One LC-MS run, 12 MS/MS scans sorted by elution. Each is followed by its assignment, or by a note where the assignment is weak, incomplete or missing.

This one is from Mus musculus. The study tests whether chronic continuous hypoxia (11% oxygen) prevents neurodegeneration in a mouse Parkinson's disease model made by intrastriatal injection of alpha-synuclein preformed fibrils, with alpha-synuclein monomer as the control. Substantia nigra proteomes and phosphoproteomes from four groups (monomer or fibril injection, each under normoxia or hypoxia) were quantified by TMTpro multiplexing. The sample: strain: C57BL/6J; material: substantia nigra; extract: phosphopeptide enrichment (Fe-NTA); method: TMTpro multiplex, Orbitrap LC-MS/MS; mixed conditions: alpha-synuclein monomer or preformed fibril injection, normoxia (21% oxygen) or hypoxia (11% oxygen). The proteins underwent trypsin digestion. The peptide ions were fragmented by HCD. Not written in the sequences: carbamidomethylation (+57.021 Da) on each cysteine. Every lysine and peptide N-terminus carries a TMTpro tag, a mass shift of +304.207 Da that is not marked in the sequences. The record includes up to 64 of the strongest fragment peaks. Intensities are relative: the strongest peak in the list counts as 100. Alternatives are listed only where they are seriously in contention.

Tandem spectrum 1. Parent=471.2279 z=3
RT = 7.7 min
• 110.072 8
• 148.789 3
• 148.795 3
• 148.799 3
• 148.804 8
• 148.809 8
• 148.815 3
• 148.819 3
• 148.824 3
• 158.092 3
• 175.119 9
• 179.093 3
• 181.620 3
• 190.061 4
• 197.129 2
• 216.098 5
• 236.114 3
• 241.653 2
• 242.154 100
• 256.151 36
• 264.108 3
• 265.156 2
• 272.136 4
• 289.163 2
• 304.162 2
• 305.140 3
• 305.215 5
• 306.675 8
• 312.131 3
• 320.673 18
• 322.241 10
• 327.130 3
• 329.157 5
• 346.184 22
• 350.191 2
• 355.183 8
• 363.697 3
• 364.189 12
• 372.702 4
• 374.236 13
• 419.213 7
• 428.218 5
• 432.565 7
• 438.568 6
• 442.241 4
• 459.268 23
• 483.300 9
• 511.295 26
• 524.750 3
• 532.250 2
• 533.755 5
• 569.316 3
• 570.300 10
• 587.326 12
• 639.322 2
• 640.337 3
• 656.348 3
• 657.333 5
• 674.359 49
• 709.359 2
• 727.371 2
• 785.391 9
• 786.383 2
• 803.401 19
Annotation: y1 +R 175.119 | y2 +N 289.163 | y3 +G 346.184 | y4 +L 459.268 | y5 +Q 587.326 | y6 +S 674.359 | y7 +E 803.401 | b2^2+ +S(ph)H 305.140 | y1-17 158.092 | y2-17 272.136 | y3-17 329.157 | y4-17 442.241 | y5-17 570.300 | y6-18 656.348 | y6-17 657.333 | y7-18 785.391 | b2-98 511.295 | b2-98^2+ 256.151 | b3-98 640.337 | b3-98^2+ 320.673 | b4-98 727.371 | b4-98^2+ 364.189 | b5-98^2+ 428.218 | parent-98^3+ 438.568 | int(SQ) 216.098 | imm H 110.072 | whole tag 305.215
Top candidate: S(ph)HESQLGNR
Estimated confidence: 99%
Calculated mass: 1410.6577 Da
Source protein: Kinase suppressor of Ras 1 (Ksr1, Q61097)

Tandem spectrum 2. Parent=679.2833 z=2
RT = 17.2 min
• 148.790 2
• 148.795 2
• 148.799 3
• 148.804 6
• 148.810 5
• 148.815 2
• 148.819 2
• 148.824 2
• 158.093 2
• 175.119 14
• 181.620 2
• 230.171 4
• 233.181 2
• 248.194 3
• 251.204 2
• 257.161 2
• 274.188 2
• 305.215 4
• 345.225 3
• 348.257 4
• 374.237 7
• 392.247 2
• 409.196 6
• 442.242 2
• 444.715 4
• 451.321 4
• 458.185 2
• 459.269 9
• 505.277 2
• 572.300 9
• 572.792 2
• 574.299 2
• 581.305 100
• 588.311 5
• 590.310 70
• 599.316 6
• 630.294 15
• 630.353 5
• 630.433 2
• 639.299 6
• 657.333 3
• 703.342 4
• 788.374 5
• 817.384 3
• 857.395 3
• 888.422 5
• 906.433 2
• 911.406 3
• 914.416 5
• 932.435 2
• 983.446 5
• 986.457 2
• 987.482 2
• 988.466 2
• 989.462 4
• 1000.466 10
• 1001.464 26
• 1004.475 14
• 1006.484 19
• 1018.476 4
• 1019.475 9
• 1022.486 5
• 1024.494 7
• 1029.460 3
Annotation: y1 +R 175.119 | y2 +V 274.188 | y3 +A 345.225 | y4 +N 459.269 | y5 +E 588.311 | y1-17 158.093 | y2-17 257.161 | y4-17 442.242 | y6-98 657.333 | y7-98 788.374 | b2-98 505.277 | parent-98^2+ 630.294 | whole tag 305.215
Top candidate: S(ph)MS(ph)ENAVR
Estimated confidence: 90%
Calculated mass: 1356.5471 Da
Source protein: Mitochondrial fission factor (Mff, Q6PCP5)

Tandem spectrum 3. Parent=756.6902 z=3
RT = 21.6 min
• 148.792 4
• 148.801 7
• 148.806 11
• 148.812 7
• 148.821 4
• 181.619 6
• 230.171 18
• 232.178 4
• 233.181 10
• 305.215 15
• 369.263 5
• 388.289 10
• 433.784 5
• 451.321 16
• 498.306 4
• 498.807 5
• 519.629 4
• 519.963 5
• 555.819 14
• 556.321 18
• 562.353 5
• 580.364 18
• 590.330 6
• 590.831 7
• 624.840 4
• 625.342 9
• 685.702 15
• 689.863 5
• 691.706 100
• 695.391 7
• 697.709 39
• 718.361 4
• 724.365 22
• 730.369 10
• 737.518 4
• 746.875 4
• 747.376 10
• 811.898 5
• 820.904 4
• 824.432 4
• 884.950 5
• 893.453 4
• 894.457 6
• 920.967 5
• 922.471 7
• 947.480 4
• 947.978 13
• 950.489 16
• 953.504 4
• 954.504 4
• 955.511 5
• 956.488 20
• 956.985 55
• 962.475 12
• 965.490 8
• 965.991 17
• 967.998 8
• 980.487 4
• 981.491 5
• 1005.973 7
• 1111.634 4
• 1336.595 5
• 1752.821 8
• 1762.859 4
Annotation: y1 +K 451.321 | y2 +E 580.364 | y3 +D 695.391 | y4 +E 824.432 | b1 +K 737.518 | b1^2+ 369.263 | b2^2+ +E 433.784 | b3^2+ +E 498.306 | b4^2+ +D 555.819 | y2-18 562.353 | y5-98 893.453 | b5-98^2+ 590.330 | whole tag 305.215 | b3^2+ iso1 498.807 | b4^2+ iso1 556.321 | b5-98^2+ iso1 590.831
Top candidate: KEEDS(ph)S(ph)EDEK
Estimated confidence: 90%
Calculated mass: 2267.0429 Da
Source protein: Transcriptional regulator ATRX (Atrx, Q61687)

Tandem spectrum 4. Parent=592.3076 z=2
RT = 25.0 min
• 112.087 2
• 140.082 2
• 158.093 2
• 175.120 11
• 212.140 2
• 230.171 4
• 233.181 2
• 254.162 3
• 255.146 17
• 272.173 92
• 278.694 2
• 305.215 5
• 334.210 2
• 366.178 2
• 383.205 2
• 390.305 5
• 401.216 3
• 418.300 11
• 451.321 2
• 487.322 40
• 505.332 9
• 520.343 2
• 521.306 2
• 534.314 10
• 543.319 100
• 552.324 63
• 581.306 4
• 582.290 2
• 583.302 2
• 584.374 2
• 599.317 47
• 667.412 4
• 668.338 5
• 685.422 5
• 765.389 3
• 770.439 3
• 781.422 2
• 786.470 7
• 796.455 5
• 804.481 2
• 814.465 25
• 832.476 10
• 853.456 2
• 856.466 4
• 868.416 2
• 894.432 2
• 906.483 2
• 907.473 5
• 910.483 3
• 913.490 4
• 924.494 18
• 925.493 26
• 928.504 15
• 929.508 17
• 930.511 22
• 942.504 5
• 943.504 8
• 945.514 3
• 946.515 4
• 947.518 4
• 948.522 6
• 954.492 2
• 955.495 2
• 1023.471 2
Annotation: y1 +R 175.120 | y2 +P 272.173 | y3 +E 401.216 | y5 +PT 599.317 | b1 +L 418.300 | y1-17 158.093 | y2-18 254.162 | y2-17 255.146 | y3-18 383.205 | y5-18 581.306 | y5-17 582.290 | y6-98 668.338 | b2-98 487.322 | b3-98 584.374 | b4-98 685.422 | b4-18 765.389 | b5-98 814.465 | b5-18 894.432 | a1 390.305 | parent-98^2+ 543.319 | parent-18^2+ 583.302 | imm R-17 112.087 | whole tag 305.215
Top candidate: LS(ph)PTEPR
Estimated confidence: 99%
Calculated mass: 1182.5970 Da

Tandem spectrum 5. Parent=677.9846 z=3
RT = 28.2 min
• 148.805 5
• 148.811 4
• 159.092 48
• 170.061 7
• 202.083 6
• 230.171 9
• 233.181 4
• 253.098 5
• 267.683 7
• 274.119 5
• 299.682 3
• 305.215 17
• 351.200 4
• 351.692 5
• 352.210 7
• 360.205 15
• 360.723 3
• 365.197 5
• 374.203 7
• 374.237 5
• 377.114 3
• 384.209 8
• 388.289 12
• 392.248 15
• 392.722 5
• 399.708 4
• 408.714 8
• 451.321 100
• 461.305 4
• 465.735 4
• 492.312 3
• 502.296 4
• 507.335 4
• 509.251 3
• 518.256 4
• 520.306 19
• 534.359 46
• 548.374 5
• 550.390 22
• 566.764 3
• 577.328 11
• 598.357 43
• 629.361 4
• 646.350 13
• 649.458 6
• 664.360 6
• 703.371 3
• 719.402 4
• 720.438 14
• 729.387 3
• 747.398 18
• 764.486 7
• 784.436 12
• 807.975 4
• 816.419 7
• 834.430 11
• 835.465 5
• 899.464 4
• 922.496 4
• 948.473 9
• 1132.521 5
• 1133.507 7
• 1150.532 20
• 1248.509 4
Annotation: y1 +K 451.321 | y2 +M(ox) 598.357 | y2^2+ 299.682 | y3 +W 784.436 | y3^2+ 392.722 | y4 +D 899.464 | b1 +S 392.248 | b2 +Q 520.306 | b3 +G 577.328 | b4 +S 664.360 | b9 1248.509 | y2-64 534.359 | y2-64^2+ 267.683 | y3-64 720.438 | y3-64^2+ 360.723 | y3-17^2+ 384.209 | y4-64 835.465 | y5-64 922.496 | b2-18 502.296 | b4-18 646.350 | b5-98 747.398 | b6-98 834.430 | b7-98 948.473 | b9-98 1150.532 | a2 492.312 | int(SN) 202.083 | imm W 159.092 | whole tag 305.215
Top candidate: SQGST(ph)SNSDWM(ox)K
Estimated confidence: 55%
Lower-ranked matches: SQGS(ph)TSNSDWM(ox)K (20%); SQGSTS(ph)NSDWM(ox)K (20%)
The peaks do not settle the modification site.
Source protein: Microtubule-associated protein 1B (Map1b, P14873)

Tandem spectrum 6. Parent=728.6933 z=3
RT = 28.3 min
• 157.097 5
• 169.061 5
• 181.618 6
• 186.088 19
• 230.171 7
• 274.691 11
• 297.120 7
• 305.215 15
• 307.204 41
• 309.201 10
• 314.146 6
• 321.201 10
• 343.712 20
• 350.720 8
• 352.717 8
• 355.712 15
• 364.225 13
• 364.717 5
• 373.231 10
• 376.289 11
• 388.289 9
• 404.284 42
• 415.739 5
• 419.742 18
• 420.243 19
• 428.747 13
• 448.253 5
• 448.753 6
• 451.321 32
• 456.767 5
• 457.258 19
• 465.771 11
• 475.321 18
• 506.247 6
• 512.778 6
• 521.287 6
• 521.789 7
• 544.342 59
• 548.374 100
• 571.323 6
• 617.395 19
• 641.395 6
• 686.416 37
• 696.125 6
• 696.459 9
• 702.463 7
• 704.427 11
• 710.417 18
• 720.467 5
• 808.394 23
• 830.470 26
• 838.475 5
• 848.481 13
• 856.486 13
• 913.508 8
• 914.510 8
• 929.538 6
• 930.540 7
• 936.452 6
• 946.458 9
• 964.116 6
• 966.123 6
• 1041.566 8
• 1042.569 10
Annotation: y1 +K 451.321 | y2 +P 548.374 | y2^2+ 274.691 | y6 946.458 | b1 +V 404.284 | b2 +A 475.321 | y3-98 617.395 | y3-98^2+ 309.201 | y4-98 704.427 | y4-98^2+ 352.717 | y6-98 848.481 | b3-98 544.342 | b4-98 641.395 | b5-18 808.394 | b6-98 856.486 | b6-18 936.452 | b7-98 913.508 | b8-98 1041.566 | a1 376.289 | int(VG) 157.097 | int(QG) 186.088 | int(QGQ) 314.146 | whole tag 305.215 | b7-98 iso1 914.510 | b8-98 iso1 1042.569
Top candidate: VAS(ph)PSQGQVGSSS(ph)PK
Estimated confidence: 98%
Calculated mass: 2183.0522 Da
Source protein: Plakophilin-4 (Pkp4, Q68FH0)

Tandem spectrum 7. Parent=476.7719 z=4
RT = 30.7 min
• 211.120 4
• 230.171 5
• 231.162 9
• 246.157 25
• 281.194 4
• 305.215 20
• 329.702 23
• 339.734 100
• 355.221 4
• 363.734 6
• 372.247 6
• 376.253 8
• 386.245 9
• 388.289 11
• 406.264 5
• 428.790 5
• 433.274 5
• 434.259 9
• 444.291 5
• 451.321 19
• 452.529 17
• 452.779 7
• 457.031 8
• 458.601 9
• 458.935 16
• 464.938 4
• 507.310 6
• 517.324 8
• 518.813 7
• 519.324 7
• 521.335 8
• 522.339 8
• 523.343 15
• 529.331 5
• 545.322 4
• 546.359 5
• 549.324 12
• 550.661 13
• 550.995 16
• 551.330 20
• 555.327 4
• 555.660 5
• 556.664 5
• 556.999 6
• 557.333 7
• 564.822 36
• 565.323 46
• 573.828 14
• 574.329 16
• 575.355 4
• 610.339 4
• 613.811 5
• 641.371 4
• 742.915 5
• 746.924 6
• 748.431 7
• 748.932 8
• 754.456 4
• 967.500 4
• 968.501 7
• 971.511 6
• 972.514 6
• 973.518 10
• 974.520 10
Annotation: y1 +K 451.321 | y3^2+ +AR 339.734 | b1^2+ +R 231.162 | b7^2+ 613.811 | b3-98^2+ 329.702 | b4-98^2+ 386.245 | b6-98^2+ 507.310 | b7-98^2+ 564.822 | whole tag 305.215 | b7-98^2+ iso1 565.323
Top candidate: RQS(ph)LIEDARK
Estimated confidence: 99%
Calculated mass: 1903.0538 Da

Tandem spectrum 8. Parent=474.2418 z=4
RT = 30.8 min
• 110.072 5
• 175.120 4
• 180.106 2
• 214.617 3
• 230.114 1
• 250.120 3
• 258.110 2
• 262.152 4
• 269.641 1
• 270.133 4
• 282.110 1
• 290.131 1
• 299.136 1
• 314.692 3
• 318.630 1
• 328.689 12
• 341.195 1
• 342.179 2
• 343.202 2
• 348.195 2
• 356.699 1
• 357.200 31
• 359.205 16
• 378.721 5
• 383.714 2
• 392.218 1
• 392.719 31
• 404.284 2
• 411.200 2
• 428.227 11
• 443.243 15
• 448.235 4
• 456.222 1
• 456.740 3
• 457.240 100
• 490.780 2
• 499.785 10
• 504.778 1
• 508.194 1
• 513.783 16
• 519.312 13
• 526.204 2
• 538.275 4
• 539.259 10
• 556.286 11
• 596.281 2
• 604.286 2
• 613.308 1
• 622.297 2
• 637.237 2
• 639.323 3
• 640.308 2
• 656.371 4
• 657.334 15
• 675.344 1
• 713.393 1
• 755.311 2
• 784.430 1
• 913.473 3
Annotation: y1 +R 175.120 | y2 +S 262.152 | y3 +P 359.205 | y3^2+ 180.106 | y4 +S(ph) 526.204 | y6 +TQ 755.311 | b1 +V 404.284 | b2 +D 519.312 | b3 +H 656.371 | b3^2+ 328.689 | b4 +G 713.393 | b4^2+ 357.200 | b5 +A 784.430 | b5^2+ 392.719 | b6 +E 913.473 | b6^2+ 457.240 | b7^2+ +I 513.783 | y3-18 341.195 | y3-17 342.179 | y4-98 428.227 | y4-18 508.194 | y4-98^2+ 214.617 | y5-98 556.286 | y5-17 637.237 | y5-18^2+ 318.630 | y6-98 657.334 | b4-18^2+ 348.195 | b5-18^2+ 383.714 | b6-18^2+ 448.235 | b7-18^2+ 504.778 | int(TQ) 230.114 | int(GAE) 258.110 | imm H 110.072
Top candidate: VDHGAEIITQS(ph)PSR
Estimated confidence: 99%
Calculated mass: 1892.9318 Da
Source protein: Microtubule-associated protein 2 (Map2, P20357)

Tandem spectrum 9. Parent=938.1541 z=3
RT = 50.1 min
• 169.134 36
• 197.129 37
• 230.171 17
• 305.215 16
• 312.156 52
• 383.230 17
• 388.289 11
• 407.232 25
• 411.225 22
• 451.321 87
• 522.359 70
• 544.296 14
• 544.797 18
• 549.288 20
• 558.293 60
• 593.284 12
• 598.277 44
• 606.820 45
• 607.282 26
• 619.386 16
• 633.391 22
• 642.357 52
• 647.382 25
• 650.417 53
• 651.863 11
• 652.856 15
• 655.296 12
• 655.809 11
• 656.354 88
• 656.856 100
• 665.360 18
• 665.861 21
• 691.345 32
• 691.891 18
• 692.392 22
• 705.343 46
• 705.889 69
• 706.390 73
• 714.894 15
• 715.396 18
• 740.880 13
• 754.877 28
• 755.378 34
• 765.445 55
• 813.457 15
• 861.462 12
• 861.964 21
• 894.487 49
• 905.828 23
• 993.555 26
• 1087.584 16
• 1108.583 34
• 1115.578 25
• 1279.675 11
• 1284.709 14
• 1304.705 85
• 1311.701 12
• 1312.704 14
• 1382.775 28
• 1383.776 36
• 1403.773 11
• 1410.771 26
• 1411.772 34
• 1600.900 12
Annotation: y1 +K 451.321 | y2 +A 522.359 | y3 +Q 650.417 | y4 +D 765.445 | y4^2+ 383.230 | y5 +E 894.487 | y6 +V 993.555 | y7 +D 1108.583 | y9 +PV 1304.705 | y9^2+ 652.856 | y10 +V 1403.773 | b3 +GRE 647.382 | b8^2+ 607.282 | b9^2+ +P 655.809 | b10^2+ +V 705.343 | b11^2+ +V 754.877 | y3-17 633.391 | b5-98 813.457 | b5-98^2+ 407.232 | b8-98 1115.578 | b8-98^2+ 558.293 | b8-18^2+ 598.277 | b9-98^2+ 606.820 | b10-98 1311.701 | b10-98^2+ 656.354 | b11-98 1410.771 | b11-98^2+ 705.889 | b14-98^2+ 861.462 | a3 619.386 | int(PV-28) 169.134 | int(PV) 197.129 | int(PVD) 312.156 | int(VPVD) 411.225 | int(PVDVED) 655.296 | whole tag 305.215 | b10-98^2+ iso1 656.856 | b11-98^2+ iso1 706.390 | b11^2+ iso1 755.378 | b14-98^2+ iso1 861.964 | b10-98 iso1 1312.704 | b11-98 iso1 1411.772
Top candidate: GREPS(ph)SSQPVVPVDVEDQAK
Estimated confidence: 85%
Lower-ranked matches: GREPSSS(ph)QPVVPVDVEDQAK (10%); GREPSS(ph)SQPVVPVDVEDQAK (5%)
The peaks do not settle the modification site.
Calculated mass: 2811.4301 Da
Source protein: Pre-B-cell leukemia transcription factor-interacting protein 1 (Pbxip1, Q3TVI8)

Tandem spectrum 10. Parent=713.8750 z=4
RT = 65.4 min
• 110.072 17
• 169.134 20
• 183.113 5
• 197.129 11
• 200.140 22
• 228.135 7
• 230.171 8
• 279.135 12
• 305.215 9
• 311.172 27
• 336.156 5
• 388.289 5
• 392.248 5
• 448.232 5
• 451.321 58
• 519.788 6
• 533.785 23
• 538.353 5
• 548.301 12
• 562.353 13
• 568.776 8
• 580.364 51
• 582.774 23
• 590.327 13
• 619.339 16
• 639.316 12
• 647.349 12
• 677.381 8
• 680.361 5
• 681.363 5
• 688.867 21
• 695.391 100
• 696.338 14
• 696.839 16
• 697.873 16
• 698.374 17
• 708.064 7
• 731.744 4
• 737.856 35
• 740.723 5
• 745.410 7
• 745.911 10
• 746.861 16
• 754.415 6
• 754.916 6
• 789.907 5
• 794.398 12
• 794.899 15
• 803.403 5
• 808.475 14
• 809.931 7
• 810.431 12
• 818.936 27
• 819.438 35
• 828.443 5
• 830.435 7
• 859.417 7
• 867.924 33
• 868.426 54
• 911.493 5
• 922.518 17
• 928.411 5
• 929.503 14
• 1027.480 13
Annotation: y1 +K 451.321 | y2 +E 580.364 | y3 +D 695.391 | y4 +I 808.475 | y5 +N 922.518 | b1 +S 392.248 | b6 928.411 | b7 +V 1027.480 | b8^2+ +H 582.774 | b9^2+ +I 639.316 | b10^2+ +N 696.338 | b11^2+ +T 746.861 | b12^2+ +I 803.403 | b13^2+ +E 867.924 | y2-18 562.353 | y3-18 677.381 | b3-98 548.301 | b4-98 619.339 | b6-98 830.435 | b7-98 929.503 | b8-98^2+ 533.785 | b9-98^2+ 590.327 | b10-98^2+ 647.349 | b11-98^2+ 697.873 | b11-18^2+ 737.856 | b12-98^2+ 754.415 | b12-18^2+ 794.398 | b13-98^2+ 818.936 | b13-17^2+ 859.417 | int(PV-28) 169.134 | int(PV) 197.129 | int(IN-28) 200.140 | int(IN) 228.135 | int(PNV) 311.172 | int(PNVH) 448.232 | imm H 110.072 | whole tag 305.215 | b10^2+ iso1 696.839 | b11-98^2+ iso1 698.374 | b12-98^2+ iso1 754.916 | b12-18^2+ iso1 794.899 | b13-98^2+ iso1 819.438 | b13^2+ iso1 868.426
Top candidate: SSS(ph)APNVHINTIEPVNIDEK
Estimated confidence: 60%
Lower-ranked matches: SS(ph)SAPNVHINTIEPVNIDEK (35%)
The peaks do not settle the modification site.
Source protein: Isoform 1 of Serine/threonine-protein kinase B-raf (Braf, P28028-1)

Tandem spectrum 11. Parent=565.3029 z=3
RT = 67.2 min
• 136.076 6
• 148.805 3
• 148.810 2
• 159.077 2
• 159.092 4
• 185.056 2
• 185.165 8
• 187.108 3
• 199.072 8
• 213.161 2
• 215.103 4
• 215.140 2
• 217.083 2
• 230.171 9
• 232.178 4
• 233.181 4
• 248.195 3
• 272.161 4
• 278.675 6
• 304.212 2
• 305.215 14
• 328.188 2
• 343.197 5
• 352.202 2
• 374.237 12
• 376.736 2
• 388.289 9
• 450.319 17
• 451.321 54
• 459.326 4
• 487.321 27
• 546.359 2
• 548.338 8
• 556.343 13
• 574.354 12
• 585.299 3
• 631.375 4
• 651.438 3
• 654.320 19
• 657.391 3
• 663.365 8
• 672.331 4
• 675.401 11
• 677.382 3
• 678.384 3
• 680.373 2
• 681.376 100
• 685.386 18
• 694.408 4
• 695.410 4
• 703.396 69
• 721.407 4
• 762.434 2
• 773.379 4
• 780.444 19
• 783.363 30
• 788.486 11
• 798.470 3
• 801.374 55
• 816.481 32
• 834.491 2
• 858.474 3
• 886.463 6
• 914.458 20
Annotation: y1 +K 451.321 | y3 +DD 681.376 | y4 +V 780.444 | b2 +S(ph)L 585.299 | b3 +S 672.331 | b4 +E 801.374 | b5 +L 914.458 | y2-18 548.338 | y3-18 663.365 | y4-18 762.434 | b2-98 487.321 | b3-98 574.354 | b3-18 654.320 | b4-98 703.396 | b4-18 783.363 | b5-98 816.481 | a4 773.379 | a5 886.463 | int(LV-28) 185.165 | int(VD-28) 187.108 | int(SE-18) 199.072 | int(LV) 213.161 | int(VD) 215.103 | int(SE) 217.083 | int(LVD) 328.188 | whole tag 305.215
Top candidate: S(ph)LSELVDDK
Estimated confidence: 99%
Calculated mass: 1692.8832 Da
Source protein: PH and SEC7 domain-containing protein 2 (Psd2, Q6P1I6)

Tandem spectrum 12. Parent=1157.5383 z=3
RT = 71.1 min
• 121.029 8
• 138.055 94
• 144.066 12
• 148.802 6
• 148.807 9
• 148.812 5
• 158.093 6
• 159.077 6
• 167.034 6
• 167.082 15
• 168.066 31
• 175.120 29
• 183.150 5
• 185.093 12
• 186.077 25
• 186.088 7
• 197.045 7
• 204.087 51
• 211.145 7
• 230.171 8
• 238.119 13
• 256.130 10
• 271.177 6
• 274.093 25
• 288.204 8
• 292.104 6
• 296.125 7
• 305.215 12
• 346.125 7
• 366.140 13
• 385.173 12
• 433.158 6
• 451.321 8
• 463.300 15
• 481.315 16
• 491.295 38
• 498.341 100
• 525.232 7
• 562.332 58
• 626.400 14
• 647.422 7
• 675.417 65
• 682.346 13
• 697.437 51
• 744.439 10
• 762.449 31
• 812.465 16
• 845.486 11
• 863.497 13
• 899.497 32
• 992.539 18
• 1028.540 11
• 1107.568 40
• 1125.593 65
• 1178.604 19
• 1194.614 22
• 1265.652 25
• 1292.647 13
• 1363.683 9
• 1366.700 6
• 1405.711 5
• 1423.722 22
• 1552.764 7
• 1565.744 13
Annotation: y1 +R 175.120 | y2 +I 288.204 | y4 +PL 498.341 | y5 +Q 626.400 | y6 +A 697.437 | y7 +D 812.465 | y8 +S 899.497 | y9 +E 1028.540 | y10 +P 1125.593 | b1 +W 491.295 | b2 +A 562.332 | b3 +L 675.417 | b4 +S 762.449 | b5 +T 863.497 | b6 +E 992.539 | b7 +D 1107.568 | b8 +A 1178.604 | b9 +N 1292.647 | b10 +A 1363.683 | b12 +SD 1565.744 | y1-17 158.093 | y2-17 271.177 | y4-17 481.315 | y11-98 1194.614 | y12-98 1265.652 | y13-98 1366.700 | y14-98 1423.722 | y15-98 1552.764 | b4-18 744.439 | b5-18 845.486 | a1 463.300 | a3 647.422 | int(AS) 159.077 | int(PS-18) 167.082 | int(PL-28) 183.150 | int(PS) 185.093 | int(AN) 186.088 | int(PL) 211.145 | int(PSA-18) 238.119 | int(PSA) 256.130 | int(TED) 346.125 | int(PSAE) 385.173 | int(STED) 433.158 | whole tag 305.215
Top candidate: WALSTEDANASDPSAEGTAS(ph)PESDAQPLIR
Estimated confidence: 99%
Calculated mass: 3469.5847 Da
Source protein: Cytospin-B (Specc1, Q5SXY1)